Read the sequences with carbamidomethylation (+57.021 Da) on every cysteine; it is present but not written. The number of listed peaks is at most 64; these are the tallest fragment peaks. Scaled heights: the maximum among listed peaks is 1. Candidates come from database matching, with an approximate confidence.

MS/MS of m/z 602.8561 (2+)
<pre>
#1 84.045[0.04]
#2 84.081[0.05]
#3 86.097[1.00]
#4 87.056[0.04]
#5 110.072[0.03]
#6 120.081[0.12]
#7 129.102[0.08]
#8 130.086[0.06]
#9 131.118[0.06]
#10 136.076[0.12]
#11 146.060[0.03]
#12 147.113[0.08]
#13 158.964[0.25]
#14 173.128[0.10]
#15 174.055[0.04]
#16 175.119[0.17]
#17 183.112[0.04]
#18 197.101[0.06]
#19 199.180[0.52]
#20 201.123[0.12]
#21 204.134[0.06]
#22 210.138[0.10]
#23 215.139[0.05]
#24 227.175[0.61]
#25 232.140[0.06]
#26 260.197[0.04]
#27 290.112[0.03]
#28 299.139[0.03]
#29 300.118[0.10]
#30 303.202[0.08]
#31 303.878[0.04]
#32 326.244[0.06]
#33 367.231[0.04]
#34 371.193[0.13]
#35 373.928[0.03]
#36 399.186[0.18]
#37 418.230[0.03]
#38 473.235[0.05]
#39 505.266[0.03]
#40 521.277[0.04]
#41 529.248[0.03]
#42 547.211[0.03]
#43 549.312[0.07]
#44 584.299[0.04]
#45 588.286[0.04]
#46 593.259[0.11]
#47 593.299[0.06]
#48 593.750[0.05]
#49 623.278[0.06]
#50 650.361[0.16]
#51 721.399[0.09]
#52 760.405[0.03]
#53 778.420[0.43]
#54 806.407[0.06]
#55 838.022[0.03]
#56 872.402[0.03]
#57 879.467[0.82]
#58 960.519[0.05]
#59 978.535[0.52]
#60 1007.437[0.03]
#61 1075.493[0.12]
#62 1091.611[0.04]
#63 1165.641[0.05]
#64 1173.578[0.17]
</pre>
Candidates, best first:
1. ILVTGATGFIGR (confidence 99%)
PTMs: none | Elemental formula: C55H93N15O15 | Theoretical neutral mass: 1203.6976 Da | Mass error: +0.1 ppm | Bond coverage: 9 of 11 | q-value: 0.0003 | Species: Candidatus Nitrosocaldus | Measured neutral mass: 1203.698 Da | Order not shown by the fragments: G8-I10
Fragment matches:
<pre>
#1 84.045[0.04] ?
#2 84.081[0.05] ?
#3 86.097[1.00] immonium L/I
#4 87.056[0.04] ?
#5 110.072[0.03] ?
#6 120.081[0.12] immonium F
#7 129.102[0.08] ?
#8 130.086[0.06] ?
#9 131.118[0.06] ?
#10 136.076[0.12] ?
#11 146.060[0.03] ?
#12 147.113[0.08] ?
#13 158.964[0.25] ?
#14 173.128[0.10] VT-CO internal
#15 174.055[0.04] ?
#16 175.119[0.17] y1
#17 183.112[0.04] VT-H2O internal
#18 197.101[0.06] ?
#19 199.180[0.52] a2
#20 201.123[0.12] VT internal
#21 204.134[0.06] ?
#22 210.138[0.10] ?
#23 215.139[0.05] ?
#24 227.175[0.61] b2
#25 232.140[0.06] y2
#26 260.197[0.04] ?
#27 290.112[0.03] ?
#28 299.139[0.03] ?
#29 300.118[0.10] ?
#30 303.202[0.08] ?
#31 303.878[0.04] ?
#32 326.244[0.06] b3
#33 367.231[0.04] ?
#34 371.193[0.13] ?
#35 373.928[0.03] ?
#36 399.186[0.18] ?
#37 418.230[0.03] ?
#38 473.235[0.05] ?
#39 505.266[0.03] ?
#40 521.277[0.04] ?
#41 529.248[0.03] ?
#42 547.211[0.03] ?
#43 549.312[0.07] y5
#44 584.299[0.04] ?
#45 588.286[0.04] ?
#46 593.259[0.11] ?
#47 593.299[0.06] ?
#48 593.750[0.05] ?
#49 623.278[0.06] ?
#50 650.361[0.16] y6
#51 721.399[0.09] y7
#52 760.405[0.03] y8-H2O
#53 778.420[0.43] y8
#54 806.407[0.06] ?
#55 838.022[0.03] ?
#56 872.402[0.03] ?
#57 879.467[0.82] y9
#58 960.519[0.05] y10-H2O
#59 978.535[0.52] y10
#60 1007.437[0.03] ?
#61 1075.493[0.12] ?
#62 1091.611[0.04] y11
#63 1165.641[0.05] ?
#64 1173.578[0.17] ?
</pre>

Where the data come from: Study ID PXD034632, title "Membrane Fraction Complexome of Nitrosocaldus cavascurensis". The specimen is from Candidatus Nitrosocaldus cavascurensis. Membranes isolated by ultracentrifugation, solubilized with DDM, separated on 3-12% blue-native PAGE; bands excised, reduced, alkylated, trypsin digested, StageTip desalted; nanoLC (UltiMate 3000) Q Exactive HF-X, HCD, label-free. Conditions of this sample: material: cell membrane fraction; medium: freshwater medium with 1 mM ammonium chloride and 1 mM pyruvate; setting: bioreactor batch culture at 68 °C, pH 7.0; extract: n-dodecyl-beta-D-maltoside solubilized membrane proteins, blue-native PAGE gel bands. The peptides result from digestion with trypsin. Peaks come from MaxQuant's processed lists, in which most multiply charged fragments are given as 1+.